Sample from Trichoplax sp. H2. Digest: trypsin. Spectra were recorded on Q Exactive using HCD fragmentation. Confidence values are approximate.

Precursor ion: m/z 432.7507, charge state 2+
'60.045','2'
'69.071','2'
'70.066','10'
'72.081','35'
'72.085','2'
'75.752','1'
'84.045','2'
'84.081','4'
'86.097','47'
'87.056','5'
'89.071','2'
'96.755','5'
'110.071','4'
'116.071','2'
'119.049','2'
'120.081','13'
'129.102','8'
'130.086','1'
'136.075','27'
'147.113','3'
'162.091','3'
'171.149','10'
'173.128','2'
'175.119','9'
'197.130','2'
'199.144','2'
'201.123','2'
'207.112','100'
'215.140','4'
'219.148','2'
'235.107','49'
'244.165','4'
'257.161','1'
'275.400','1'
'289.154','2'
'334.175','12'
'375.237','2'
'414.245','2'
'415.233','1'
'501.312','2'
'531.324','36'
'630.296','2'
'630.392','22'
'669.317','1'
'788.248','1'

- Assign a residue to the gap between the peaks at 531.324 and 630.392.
  The spacing comes out at 99.068. That corresponds to valine (V), residue mass 99.068.

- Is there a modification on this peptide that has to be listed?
  No modification to report.

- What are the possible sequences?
  SFVVGTVR [90%]

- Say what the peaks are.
  y(1) at 175.119; y(3) at 375.237; y(5) at 531.324; y(6) at 630.392; b(2) at 235.107; b(3) at 334.175; y(2)-NH3 at 257.161; y(4)-H2O at 414.245; b(4)-H2O at 415.233; a(1) at 60.045; a(2) at 207.112; internal VV-CO at 171.149; internal TV-CO at 173.128; internal VV at 199.144; internal TV at 201.123; Imm-V at 72.081; Imm-F at 120.081

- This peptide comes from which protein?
  Uncharacterized protein (TRIADDRAFT_63428, B3SAR2, Trichoplax adhaerens), residues 428 to 435.